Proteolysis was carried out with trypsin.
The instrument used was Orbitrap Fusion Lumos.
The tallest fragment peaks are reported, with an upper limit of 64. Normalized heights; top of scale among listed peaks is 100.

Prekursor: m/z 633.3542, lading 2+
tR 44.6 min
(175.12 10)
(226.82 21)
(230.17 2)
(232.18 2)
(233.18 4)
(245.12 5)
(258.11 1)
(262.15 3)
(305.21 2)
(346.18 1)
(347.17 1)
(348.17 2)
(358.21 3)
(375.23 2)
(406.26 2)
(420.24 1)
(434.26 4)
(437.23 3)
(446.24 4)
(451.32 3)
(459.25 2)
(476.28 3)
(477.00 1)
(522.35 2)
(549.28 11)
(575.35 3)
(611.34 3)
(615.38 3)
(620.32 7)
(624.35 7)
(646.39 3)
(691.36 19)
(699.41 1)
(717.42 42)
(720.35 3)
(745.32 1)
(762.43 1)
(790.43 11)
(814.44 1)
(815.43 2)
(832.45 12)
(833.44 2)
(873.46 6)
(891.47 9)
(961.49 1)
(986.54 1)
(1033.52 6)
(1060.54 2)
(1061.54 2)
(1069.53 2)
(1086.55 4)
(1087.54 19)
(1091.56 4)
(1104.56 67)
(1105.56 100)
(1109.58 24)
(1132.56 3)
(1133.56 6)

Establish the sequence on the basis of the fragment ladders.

Given a precursor m/z of 633.3542 and a charge of 2+, the neutral mass equals 1264.694 Da.

y ions: C-terminus first, starting mass water plus a proton (19.018):
y1 175.12: +156.10 = R
y2 262.15: +87.03 = S
y3 375.23: +113.08 = L/I
y4 476.28: +101.05 = T
y5 575.35: +99.07 = V
y6 646.39: +71.04 = A
y7 717.42: +71.03 = A
y8 832.45: +115.03 = D
Intact peptide (MH+) less the final y ion: 433.25 = E with the terminal +304.21

The b series is read from the N-terminus and starts from a proton (1.007):
b1 434.26: +433.25 = E with the terminal +304.21
b2 549.28: +115.02 = D
b3 620.32: +71.04 = A
b4 691.36: +71.04 = A
b5 790.43: +99.07 = V
b6 891.47: +101.04 = T
Gap from the last b ion to MH+ - H2O: 356.22 = a gap of unknown composition

The matching sequence is [TMTpro]-EDAAVTLSR, which has a calculated mass of 1264.695 Da. Note that the steps do not separate L from I.

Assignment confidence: almost certain, 99%
Peaks accounted for:
- 175.12: y1
- 245.12: y2-NH3
- 258.11: internal-DAA
- 262.15: y2
- 305.21: tag ion
- 358.21: y3-NH3
- 375.23: y3
- 406.26: a1
- 434.26: b1
- 459.25: y4-NH3
- 476.28: y4
- 549.28: b2
- 575.35: y5
- 620.32: b3
- 624.35: precursor-H2O²⁺
- 646.39: y6
- 691.36: b4
- 699.41: y7-H2O
- 717.42: y7
- 762.43: a5
- 790.43: b5
- 814.44: y8-H2O
- 815.43: y8-NH3
- 832.45: y8
- 873.46: b6-H2O
- 891.47: b6
- 986.54: b7-H2O